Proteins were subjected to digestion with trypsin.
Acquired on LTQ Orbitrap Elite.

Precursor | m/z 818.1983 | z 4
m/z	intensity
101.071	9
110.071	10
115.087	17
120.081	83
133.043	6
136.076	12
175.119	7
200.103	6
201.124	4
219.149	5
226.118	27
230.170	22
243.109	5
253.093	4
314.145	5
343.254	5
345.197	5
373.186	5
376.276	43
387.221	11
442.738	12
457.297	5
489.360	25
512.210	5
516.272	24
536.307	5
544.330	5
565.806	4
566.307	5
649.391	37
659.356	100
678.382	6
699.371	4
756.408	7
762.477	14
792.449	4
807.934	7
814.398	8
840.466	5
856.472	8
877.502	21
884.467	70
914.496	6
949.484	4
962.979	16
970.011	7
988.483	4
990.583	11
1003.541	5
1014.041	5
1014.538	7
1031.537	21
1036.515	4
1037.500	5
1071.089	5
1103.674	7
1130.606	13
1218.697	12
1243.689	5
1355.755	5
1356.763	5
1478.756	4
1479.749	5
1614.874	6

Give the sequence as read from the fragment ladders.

The precursor sits at m/z 818.1983 with charge 4+, so the neutral mass is 3268.764 Da.

y ions, from the C-terminus, starting at water plus a proton (19.018):
y1 376.276: +357.258 = K(+229.16)
y2 489.360: +113.084 = L/I
y3 649.391: +160.031 = C(+57.02)
y4 762.477: +113.086 = L/I
y5 877.502: +115.025 = D
y6 990.583: +113.081 = L/I
y7 1103.674: +113.091 = L/I
y8 1218.697: +115.023 = D
y9 1355.755: +137.058 = H
y? 1614.874: +259.119 = a gap (could be C(+57.02) + V, or M + Q, in either order)
Gap between the last y ion and the whole peptide (MH+): 1654.90 = an open gap

Stepping through the b ions from the N-terminus, beginning from a proton (1.007):
b1 343.254: +342.247 = L/I with the terminal +229.16
b2 457.297: +114.043 = N
b3 544.330: +87.033 = S
b4 659.356: +115.026 = D
b5 756.408: +97.052 = P
b6 884.467: +128.059 = Q
b7 1031.537: +147.070 = F
b8 1130.606: +99.069 = V
b9 1243.689: +113.083 = L/I

The complement of y 1614.874 lies 412.22 from b 1243.689: an open gap

That gives (tmt)-LNSDPQFVL[412.22][259.119]HDLLDLC(cam)LK(tmt); these steps do not settle the rest. Read L as L or I.

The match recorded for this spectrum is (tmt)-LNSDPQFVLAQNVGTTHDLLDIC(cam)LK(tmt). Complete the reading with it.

AQNV weighs 412.207, for the gap of 412.22.
GTT weighs 259.117, for the gap of 259.119.
Its calculated mass is 3268.753 Da, and the precursor gives 3268.764.

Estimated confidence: 99%
Peak labels: 101.071 (immonium Q); 110.071 (immonium H); 120.081 (immonium F); 133.043 (immonium C(cam)); 200.103 (internal-AQ); 226.118 (internal-PQ); 230.170 (whole tag); 243.109 (internal-QN); 253.093 (internal-HD); 314.145 (internal-AQN); 343.254 (b1); 373.186 (internal-PQF); 376.276 (y1); 457.297 (b2); 489.360 (y2); 544.330 (b3); 649.391 (y3); 659.356 (b4); 678.382 (y9(2+)); 756.408 (b5); 762.477 (y4); 807.934 (y12(2+)); 856.472 (a6); 877.502 (y5); 884.467 (b6); 914.496 (y14(2+)); 970.011 (y15-NH3(2+)); 990.583 (y6); 1003.541 (a7); 1014.041 (y16(2+)); 1014.538 (y16(2+) isotope); 1031.537 (b7); 1103.674 (y7); 1130.606 (b8); 1218.697 (y8); 1243.689 (b9); 1355.755 (y9); 1356.763 (y9 isotope); 1614.874 (y12)